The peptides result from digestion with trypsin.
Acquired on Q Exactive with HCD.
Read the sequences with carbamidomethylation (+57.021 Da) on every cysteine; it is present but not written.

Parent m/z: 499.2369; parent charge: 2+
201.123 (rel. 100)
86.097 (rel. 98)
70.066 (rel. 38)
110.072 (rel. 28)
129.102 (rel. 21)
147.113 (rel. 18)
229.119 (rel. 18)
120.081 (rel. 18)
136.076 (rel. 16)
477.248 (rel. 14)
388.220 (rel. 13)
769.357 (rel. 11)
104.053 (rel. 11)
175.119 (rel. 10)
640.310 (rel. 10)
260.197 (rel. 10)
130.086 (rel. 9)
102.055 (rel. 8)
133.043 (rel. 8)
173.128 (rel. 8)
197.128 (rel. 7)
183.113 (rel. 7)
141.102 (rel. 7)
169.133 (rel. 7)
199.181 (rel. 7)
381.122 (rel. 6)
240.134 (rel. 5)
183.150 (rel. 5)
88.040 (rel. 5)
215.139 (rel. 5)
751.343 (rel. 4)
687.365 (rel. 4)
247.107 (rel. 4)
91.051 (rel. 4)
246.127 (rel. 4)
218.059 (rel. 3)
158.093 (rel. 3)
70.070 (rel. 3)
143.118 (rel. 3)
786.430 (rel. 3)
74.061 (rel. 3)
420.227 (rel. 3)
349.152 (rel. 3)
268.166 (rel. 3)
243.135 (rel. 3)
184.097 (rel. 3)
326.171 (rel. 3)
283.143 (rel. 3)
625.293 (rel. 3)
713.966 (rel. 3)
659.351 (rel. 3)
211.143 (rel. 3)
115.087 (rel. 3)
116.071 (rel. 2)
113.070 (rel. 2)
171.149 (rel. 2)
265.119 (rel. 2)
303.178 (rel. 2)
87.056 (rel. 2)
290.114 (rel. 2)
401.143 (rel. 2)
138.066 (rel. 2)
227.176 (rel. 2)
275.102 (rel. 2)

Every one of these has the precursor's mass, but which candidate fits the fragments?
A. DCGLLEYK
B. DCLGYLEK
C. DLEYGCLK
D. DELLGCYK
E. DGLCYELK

Candidate C: DLEYGCLK.

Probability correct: 0.99
Peak identities: {"immonium L/I": 86.097, "a1": 88.040, "immonium E": 102.055, "y1-H2O": 129.102, "y1-NH3": 130.086, "immonium C(cam)": 133.043, "immonium Y": 136.076, "y1": 147.113, "a2": 201.123, "internal LE-CO": 215.139, "internal GC": 218.059, "b2": 229.119, "internal LE": 243.135, "y2": 260.197, "internal YGC": 381.122, "y3": 420.227, "y4": 477.248, "y5": 640.310, "y6-H2O": 751.343, "y6": 769.357}